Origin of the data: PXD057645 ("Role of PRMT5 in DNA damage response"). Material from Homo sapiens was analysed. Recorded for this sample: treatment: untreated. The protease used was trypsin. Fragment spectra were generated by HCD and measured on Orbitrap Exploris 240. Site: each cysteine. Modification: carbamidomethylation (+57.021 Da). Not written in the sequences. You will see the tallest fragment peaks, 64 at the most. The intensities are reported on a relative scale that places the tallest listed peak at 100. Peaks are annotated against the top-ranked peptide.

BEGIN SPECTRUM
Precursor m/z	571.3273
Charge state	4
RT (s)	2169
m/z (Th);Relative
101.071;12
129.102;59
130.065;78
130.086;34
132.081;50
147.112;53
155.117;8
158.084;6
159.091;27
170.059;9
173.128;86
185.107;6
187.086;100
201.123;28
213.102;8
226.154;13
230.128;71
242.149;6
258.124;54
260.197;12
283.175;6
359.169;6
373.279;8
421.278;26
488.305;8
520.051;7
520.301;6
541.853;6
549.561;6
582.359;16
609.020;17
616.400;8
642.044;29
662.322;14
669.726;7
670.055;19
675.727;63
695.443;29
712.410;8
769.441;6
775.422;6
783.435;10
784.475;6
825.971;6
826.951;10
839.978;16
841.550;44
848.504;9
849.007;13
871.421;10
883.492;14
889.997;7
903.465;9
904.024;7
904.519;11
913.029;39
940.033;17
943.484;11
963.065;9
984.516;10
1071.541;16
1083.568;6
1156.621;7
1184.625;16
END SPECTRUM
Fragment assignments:
y1 +K: 147.11
y2 +I: 260.20
y3 +I: 373.28
y4 +D: 488.31
y5 +K: 616.40
y7 +PK: 841.55
y7++: 421.28
y9++ +QL: 541.85
y13++: 784.48
y14++ +Q: 848.50
y15++ +E: 913.03
y15+++: 609.02
y16+++ +V: 642.04
y17+++ +T: 675.73
b2 +AW: 258.12
b3 +T: 359.17
b8: 984.52
b9 +S: 1071.54
y1-H2O: 129.10
y1-NH3: 130.09
y15-H2O++: 904.02
y15-NH3++: 904.52
a2: 230.13
int. TV-CO: 173.13
int. TV: 201.12
int. PK: 226.15
int. QL: 242.15
int. PKKDI: 582.36
int. PKKDII: 695.44
Q immonium: 101.07
W immonium: 159.09
y14++ iso1: 849.01
Suggested sequence: AWTVEQLRSEQLPKKDIIK
Reliability: near certain
Explained intensity: 63% | Cleavages seen: 14 of 18 | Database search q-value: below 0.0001 | Protein: Peptidyl-prolyl cis-trans isomerase FKBP3 (FKBP3, Q00688) | Neutral mass: 2281.280 Da | Order not fixed by the main ion series: A1-W2, L7-R8, Q11-L12, P13-K14